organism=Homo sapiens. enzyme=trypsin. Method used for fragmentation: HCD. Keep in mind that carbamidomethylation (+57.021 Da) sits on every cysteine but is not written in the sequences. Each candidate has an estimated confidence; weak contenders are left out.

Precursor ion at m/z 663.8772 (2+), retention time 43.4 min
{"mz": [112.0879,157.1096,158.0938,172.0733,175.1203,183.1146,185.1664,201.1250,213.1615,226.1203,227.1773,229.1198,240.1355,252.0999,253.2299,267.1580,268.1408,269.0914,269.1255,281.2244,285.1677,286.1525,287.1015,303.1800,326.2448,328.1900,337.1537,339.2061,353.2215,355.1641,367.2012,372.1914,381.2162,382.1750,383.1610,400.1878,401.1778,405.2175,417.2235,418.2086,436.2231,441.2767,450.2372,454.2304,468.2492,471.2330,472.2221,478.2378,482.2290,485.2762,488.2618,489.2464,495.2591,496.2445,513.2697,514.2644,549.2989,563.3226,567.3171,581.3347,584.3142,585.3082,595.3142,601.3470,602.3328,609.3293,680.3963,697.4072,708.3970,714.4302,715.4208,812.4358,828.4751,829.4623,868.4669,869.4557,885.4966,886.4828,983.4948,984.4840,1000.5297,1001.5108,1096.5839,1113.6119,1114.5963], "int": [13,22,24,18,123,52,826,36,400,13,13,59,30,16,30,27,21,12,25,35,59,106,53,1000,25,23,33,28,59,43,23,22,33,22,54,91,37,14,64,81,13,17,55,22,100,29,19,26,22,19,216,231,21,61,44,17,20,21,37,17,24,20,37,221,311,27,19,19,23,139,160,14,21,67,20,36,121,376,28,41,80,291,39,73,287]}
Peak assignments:
175.1203  y1 +R
303.1800  y2 +Q
418.2086  y3 +N[Deamidated]
489.2464  y4 +A
602.3328  y5 +L
715.4208  y6 +L
829.4623  y7 +N
886.4828  y8 +G
1001.5108  y9 +D
1114.5963  y10 +L
213.1615  b2 +LV
326.2448  b3 +L
441.2767  b4 +D
157.1096  y1-H2O
158.0938  y1-NH3
285.1677  y2-H2O
286.1525  y2-NH3
401.1778  y3-NH3
471.2330  y4-H2O
472.2221  y4-NH3
585.3082  y5-NH3
812.4358  y7-NH3
869.4557  y8-NH3
983.4948  y9-H2O
984.4840  y9-NH3
1096.5839  y10-H2O
595.3142  b6-NH3
708.3970  b7-NH3
185.1664  a2
172.0733  int GN
201.1250  int LD-CO
227.1773  int LL
229.1198  int LD
287.1015  int DGN
328.1900  int VLD
400.1878  int LDGN
112.0879  immonium R-NH3
Top candidate: LVLDGNLLAN[Deamidated]QR
How sure: near certain
Calculated mass: 1325.7303 Da | Source protein: Leucine-rich repeat transmembrane protein FLRT1 (FLRT1, Q9NZU1) | Residues: 227-238 | Species: Homo sapiens | Order not fixed by the main ion series: L1-V2